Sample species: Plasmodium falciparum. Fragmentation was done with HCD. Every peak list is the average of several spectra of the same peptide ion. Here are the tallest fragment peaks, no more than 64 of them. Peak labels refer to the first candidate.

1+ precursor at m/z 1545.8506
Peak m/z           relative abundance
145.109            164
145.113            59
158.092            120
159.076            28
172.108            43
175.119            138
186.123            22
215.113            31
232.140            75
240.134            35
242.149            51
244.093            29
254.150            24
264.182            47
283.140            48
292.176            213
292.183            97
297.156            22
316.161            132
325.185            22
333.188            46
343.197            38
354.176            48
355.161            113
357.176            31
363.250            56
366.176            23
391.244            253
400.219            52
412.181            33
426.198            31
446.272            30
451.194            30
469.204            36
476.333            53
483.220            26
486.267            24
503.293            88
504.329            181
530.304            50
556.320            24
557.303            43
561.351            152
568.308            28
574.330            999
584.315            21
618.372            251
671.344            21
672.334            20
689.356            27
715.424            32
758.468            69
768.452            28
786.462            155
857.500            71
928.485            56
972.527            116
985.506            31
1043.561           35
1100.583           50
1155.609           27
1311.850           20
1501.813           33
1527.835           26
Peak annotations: y1 = 175.119; y2 = 232.140; y3 = 333.188; y4 = 446.272; y5 = 503.293; y6 = 574.330; y7 = 689.356; y10 = 928.485; y11 = 985.506; y13 = 1155.609; b1 = 292.176; b2 = 391.244; b3 = 504.329; b4 = 561.351; b5 = 618.372; b6 = 715.424; b7 = 786.462; b8 = 857.500; b9 = 972.527; b10 = 1043.561; b11 = 1100.583; y7-H2O = 671.344; y7-NH3 = 672.334; b7-H2O = 768.452; a1 = 264.182; a2 = 363.250; a3 = 476.333; a7 = 758.468; prec-H2O = 1527.835; int. TG = 159.076; int. PAA = 240.134; int. AGL = 242.149; int. DAG = 244.093; int. GGPA = 283.140; int. GPAA = 297.156; int. LGGP = 325.185; int. AGLT = 343.197; int. PAAD = 355.161; int. DAGL = 357.176; int. PAADA = 426.198; int. PAADAG = 483.220; tag ion = 145.109
Candidate: [iTRAQ4plex]-FVLGGPAADAGLTGR 0.99
Modifications: an iTRAQ 4-plex tag on the N-terminus
Formula: C66[13C]3H112N19[15N]O20
Theoretical neutral mass: 1544.8433 Da